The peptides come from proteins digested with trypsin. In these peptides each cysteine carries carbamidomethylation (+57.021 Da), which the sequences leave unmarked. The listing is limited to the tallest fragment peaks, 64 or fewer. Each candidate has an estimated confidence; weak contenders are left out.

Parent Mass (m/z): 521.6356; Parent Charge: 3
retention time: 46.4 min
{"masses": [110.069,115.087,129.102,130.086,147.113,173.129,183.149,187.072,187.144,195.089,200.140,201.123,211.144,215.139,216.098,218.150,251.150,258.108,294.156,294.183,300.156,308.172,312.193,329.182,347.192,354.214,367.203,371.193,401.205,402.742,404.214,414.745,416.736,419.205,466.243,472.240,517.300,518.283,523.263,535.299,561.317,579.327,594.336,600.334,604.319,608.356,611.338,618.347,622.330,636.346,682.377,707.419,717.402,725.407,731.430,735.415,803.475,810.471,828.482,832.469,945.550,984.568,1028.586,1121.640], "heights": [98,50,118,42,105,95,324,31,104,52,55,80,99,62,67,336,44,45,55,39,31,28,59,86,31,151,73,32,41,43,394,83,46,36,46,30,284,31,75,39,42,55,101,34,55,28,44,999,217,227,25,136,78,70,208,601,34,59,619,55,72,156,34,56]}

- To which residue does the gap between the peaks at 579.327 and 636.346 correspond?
  A difference of 57.019 is observed; it matches glycine (G), residue mass 57.021.

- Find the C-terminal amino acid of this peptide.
  Lysine (K)

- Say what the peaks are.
  147.113: y1 +K, 218.150: y2 +A, 347.192: y3 +E, 404.214: y4 +G, 517.300: y5 +L, 618.347: y6 +T, 731.430: y7 +I, 828.482: y8 +P, 414.745: y8²⁺, 984.568: y10 +GV, 1121.640: y11 +H, 561.317: y11²⁺, 725.407: y14²⁺ +SQL, 201.123: b2 +LS, 329.182: b3 +Q, 579.327: b5 +LH, 636.346: b6 +G, 735.415: b7 +V, 832.469: b8 +P, 416.736: b8²⁺, 945.550: b9 +I, 129.102: y1-H2O, 130.086: y1-NH3, 200.140: y2-H2O, 600.334: y6-H2O, 810.471: y8-H2O, 717.402: b7-H2O, 1028.586: b10-H2O, 173.129: a2, 608.356: a6, 707.419: a7, 183.149: internal-PI-CO, 187.072: internal-GE, 187.144: internal-IT-CO, 195.089: internal-HG, 211.144: internal-PI, 215.139: internal-IT, 216.098: internal-SQ, 251.150: internal-LH, 258.108: internal-GEA, 294.156: internal-HGV, 294.183: internal-PIT-H2O, 300.156: internal-LGE, 308.172: internal-LHG, 312.193: internal-PIT, 371.193: internal-LGEA, 401.205: internal-TLGE, 466.243: internal-SQLH, 611.338: internal-PITLGE, 110.069: immonium H

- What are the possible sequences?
  #1 LSQLHGVPITLGEAK: 99%

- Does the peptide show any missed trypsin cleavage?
  None were missed.

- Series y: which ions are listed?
  y1, y2, y3, y4, y5, y6, y7, y8, y10, y11 and y14.